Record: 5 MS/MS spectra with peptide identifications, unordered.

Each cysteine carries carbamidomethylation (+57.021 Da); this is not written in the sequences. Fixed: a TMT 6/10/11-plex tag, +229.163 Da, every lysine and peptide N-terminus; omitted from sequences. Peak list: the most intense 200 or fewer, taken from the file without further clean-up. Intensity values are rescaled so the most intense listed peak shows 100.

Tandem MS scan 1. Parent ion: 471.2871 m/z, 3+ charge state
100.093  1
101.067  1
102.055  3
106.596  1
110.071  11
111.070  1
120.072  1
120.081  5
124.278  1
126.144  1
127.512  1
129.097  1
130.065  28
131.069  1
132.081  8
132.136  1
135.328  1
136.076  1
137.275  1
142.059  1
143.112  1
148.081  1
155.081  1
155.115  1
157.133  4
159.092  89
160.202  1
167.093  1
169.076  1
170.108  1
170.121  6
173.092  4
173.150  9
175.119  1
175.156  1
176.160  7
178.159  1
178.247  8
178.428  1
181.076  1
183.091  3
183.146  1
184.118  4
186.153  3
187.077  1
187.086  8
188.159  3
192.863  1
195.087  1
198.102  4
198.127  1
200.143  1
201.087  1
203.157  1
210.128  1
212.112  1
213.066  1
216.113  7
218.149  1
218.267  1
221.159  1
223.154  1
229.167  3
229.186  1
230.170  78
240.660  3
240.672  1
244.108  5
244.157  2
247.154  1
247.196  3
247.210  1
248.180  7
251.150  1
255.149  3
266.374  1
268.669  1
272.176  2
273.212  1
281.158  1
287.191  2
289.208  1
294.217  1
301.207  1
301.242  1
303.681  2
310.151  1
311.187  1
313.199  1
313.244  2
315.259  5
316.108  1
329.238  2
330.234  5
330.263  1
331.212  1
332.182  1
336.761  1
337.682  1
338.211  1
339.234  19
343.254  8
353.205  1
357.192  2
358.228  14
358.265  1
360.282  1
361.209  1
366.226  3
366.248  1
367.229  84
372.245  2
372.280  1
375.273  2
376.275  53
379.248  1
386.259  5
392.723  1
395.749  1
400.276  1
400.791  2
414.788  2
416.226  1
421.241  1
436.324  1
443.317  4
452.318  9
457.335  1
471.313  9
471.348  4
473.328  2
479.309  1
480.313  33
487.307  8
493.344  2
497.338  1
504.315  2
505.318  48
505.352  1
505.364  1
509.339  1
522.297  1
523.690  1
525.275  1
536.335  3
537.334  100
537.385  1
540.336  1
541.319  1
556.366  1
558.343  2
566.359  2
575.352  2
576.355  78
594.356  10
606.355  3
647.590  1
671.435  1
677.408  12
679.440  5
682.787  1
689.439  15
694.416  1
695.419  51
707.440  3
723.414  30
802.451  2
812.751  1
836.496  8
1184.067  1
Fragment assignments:
- 376.275: y1+ +K
- 505.318: y2+ +E
- 576.355: y3+ +A
- 689.439: y4+ +L
- 367.229: b1+ +H
- 184.118: b1++
- 480.313: b2+ +L
- 240.660: b2++
- 537.334: b3+ +G
- 723.414: b4+ +W
- 836.496: b5+ +L
- 358.265: y1-H2O+
- 487.307: y2-H2O+
- 244.157: y2-H2O++
- 558.343: y3-H2O+
- 671.435: y4-H2O+
- 353.205: b4-H2O++
- 339.234: a1+
- 452.318: a2+
- 509.339: a3+
- 695.419: a4+
- 173.092: int AE-CO
- 201.087: int AE
- 216.113: int GW-CO
- 244.108: int GW
- 357.192: int LGW
- 102.055: immonium E
- 110.071: immonium H
- 159.092: immonium W
- 230.170: whole tag
Proposed sequence: HLGWLAEK
Assignment confidence: 0.99
Error: +0.4 ppm

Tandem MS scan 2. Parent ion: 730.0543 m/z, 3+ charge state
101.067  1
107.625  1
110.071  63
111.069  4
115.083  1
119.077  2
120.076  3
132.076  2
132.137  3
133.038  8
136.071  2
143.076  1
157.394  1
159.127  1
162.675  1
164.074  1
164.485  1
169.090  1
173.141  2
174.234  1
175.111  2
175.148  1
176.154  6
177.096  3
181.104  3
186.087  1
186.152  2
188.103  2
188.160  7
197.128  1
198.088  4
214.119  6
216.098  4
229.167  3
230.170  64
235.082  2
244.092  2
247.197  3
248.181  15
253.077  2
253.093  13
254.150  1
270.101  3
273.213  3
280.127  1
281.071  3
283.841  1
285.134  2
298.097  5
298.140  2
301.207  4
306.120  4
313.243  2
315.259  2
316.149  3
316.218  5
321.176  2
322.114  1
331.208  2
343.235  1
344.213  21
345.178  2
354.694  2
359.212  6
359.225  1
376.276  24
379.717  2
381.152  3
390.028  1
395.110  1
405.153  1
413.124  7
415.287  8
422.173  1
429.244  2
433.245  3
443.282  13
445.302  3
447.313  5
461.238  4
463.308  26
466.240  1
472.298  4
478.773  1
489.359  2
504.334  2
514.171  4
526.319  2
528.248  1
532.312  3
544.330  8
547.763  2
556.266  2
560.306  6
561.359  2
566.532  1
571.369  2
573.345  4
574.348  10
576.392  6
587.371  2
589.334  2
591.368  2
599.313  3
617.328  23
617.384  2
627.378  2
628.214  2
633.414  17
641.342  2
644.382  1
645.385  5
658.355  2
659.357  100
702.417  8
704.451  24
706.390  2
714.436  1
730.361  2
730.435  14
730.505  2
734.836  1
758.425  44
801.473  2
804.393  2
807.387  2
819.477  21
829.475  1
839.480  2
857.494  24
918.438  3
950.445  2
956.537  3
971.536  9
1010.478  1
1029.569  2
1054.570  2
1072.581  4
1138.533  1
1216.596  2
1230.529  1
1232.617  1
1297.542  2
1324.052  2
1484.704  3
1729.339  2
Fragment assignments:
- 376.276: y1+ +K
- 463.308: y2+ +S
- 576.392: y3+ +I
- 633.414: y4+ +G
- 704.451: y5+ +A
- 819.477: y6+ +D
- 956.537: y7+ +H
- 478.773: y7++
- 344.213: b1+ +N
- 443.282: b2+ +V
- 544.330: b3+ +T
- 659.357: b4+ +D
- 758.425: b5+ +V
- 857.494: b6+ +V
- 971.536: b7+ +N
- 1072.581: b8+ +T
- 1232.617: b9+ +C
- 1484.704: b11+ +HD
- 445.302: y2-H2O+
- 801.473: y6-H2O+
- 526.319: b3-H2O+
- 641.342: b4-H2O+
- 839.480: b6-H2O+
- 1054.570: b8-H2O+
- 316.218: a1+
- 415.287: a2+
- 730.435: a5+
- 188.103: int NT-CO
- 198.088: int NT-H2O
- 214.119: int VN
- 216.098: int NT
- 244.092: int DAG
- 253.093: int HD
- 270.101: int CH-CO
- 298.097: int CH
- 298.140: int VTD-H2O
- 316.149: int VTD
- 381.152: int HDAG
- 413.124: int CHD
- 514.171: int TCHD
- 110.071: immonium H
- 230.170: whole tag
Proposed sequence: NVTDVVNTCHDAGISK
Assignment confidence: 0.99
Error: +2.3 ppm

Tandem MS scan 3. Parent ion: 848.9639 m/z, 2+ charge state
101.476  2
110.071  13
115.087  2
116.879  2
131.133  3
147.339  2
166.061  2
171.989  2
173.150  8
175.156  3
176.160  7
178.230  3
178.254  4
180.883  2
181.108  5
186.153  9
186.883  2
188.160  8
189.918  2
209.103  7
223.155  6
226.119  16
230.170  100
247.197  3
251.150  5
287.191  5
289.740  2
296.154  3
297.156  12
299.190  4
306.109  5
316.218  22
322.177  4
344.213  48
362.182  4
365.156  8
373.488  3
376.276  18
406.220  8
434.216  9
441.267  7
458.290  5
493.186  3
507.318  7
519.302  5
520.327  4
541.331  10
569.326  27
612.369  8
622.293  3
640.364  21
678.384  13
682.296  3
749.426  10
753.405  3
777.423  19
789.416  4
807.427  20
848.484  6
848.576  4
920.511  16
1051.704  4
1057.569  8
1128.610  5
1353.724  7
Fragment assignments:
- 376.276: y1+ +K
- 507.318: y2+ +M
- 678.384: y4+ +GN
- 807.427: y5+ +E
- 920.511: y6+ +I
- 1057.569: y7+ +H
- 1128.610: y8+ +A
- 1353.724: y10+ +PQ
- 344.213: b1+ +N
- 441.267: b2+ +P
- 569.326: b3+ +Q
- 640.364: b4+ +A
- 777.423: b5+ +H
- 789.416: y5-H2O+
- 316.218: a1+
- 541.331: a3+
- 612.369: a4+
- 749.426: a5+
- 181.108: int AH-CO
- 209.103: int AH
- 223.155: int HI-CO
- 226.119: int PQ
- 251.150: int HI
- 297.156: int PQA
- 434.216: int PQAH
- 110.071: immonium H
- 230.170: whole tag
- 131.133: reporter
Proposed sequence: NPQAHIEGNMK
Assignment confidence: 0.99
Error: +0.0 ppm

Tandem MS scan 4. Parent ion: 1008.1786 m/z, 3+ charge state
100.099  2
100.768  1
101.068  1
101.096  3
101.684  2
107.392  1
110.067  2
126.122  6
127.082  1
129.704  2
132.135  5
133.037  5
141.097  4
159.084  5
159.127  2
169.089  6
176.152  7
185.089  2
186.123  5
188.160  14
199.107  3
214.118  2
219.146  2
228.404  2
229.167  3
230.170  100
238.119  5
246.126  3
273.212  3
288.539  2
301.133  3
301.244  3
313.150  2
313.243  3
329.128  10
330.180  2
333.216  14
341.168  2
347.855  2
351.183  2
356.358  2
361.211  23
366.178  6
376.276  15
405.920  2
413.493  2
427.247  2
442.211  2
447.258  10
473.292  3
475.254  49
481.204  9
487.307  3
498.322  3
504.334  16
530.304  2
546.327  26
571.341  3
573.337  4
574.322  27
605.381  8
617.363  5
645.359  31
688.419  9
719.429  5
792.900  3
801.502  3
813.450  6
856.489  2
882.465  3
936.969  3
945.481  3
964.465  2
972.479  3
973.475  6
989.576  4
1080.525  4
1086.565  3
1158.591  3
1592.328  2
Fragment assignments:
- 376.276: y1+ +K
- 504.334: y2+ +Q
- 605.381: y3+ +T
- 361.211: b1+ +M
- 475.254: b2+ +N
- 574.322: b3+ +V
- 645.359: b4+ +A
- 813.450: b6+ +PA
- 973.475: b7+ +C
- 1086.565: b8+ +L
- 487.307: y2-NH3+
- 688.419: y4-CH4SO+
- 801.502: y5-CH4SO+
- 989.576: y7-CH4SO+
- 333.216: a1+
- 447.258: a2+
- 546.327: a3+
- 617.363: a4+
- 945.481: a7+
- 186.123: int NV-CO
- 214.118: int NV
- 329.128: int PAC
- 442.211: int PACL
- 230.170: whole tag
- 126.122: reporter
Proposed sequence: MNVAPACLPERDWAESTLM[+15.9949]TQK
Assignment confidence: 0.90
Error: +0.4 ppm

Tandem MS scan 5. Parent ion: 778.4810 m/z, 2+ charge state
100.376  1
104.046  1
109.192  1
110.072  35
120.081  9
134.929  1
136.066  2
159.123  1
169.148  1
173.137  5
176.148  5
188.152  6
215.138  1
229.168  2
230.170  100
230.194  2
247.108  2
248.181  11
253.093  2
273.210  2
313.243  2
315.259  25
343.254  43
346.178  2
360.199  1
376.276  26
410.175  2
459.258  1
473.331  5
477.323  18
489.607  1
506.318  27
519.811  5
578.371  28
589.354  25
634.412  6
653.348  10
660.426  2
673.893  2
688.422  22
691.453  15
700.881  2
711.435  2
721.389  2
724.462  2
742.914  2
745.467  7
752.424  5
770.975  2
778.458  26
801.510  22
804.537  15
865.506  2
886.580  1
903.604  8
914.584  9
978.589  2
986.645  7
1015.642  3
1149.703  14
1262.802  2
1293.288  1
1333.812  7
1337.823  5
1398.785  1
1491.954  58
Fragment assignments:
- 376.276: y1+ +K
- 477.323: y2+ +T
- 578.371: y3+ +T
- 691.453: y4+ +I
- 804.537: y5+ +L
- 903.604: y6+ +V
- 343.254: b1+ +L
- 506.318: b2+ +Y
- 653.348: b3+ +M[+15.9949]
- 752.424: b4+ +V
- 865.506: b5+ +L
- 978.589: b6+ +I
- 886.580: y6-NH3+
- 986.645: y7-CH4SO+
- 1149.703: y8-CH4SO+
- 589.354: b3-CH4SO+
- 688.422: b4-CH4SO+
- 801.510: b5-CH4SO+
- 1015.642: b7-CH4SO+
- 315.259: a1+
- 410.175: int YM[+15.9949]V
- 230.170: whole tag
Proposed sequence: LYM[+15.9949]VLITTK
Assignment confidence: 0.99
Error: +0.9 ppm

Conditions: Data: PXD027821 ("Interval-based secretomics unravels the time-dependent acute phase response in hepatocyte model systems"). In terms of species, the sample is from Homo sapiens. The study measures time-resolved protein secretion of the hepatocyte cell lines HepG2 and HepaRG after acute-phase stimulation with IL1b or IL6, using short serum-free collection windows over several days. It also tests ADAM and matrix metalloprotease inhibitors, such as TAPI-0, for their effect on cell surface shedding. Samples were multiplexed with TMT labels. The digesting enzyme was trypsin. Instrument for these spectra: Q Exactive.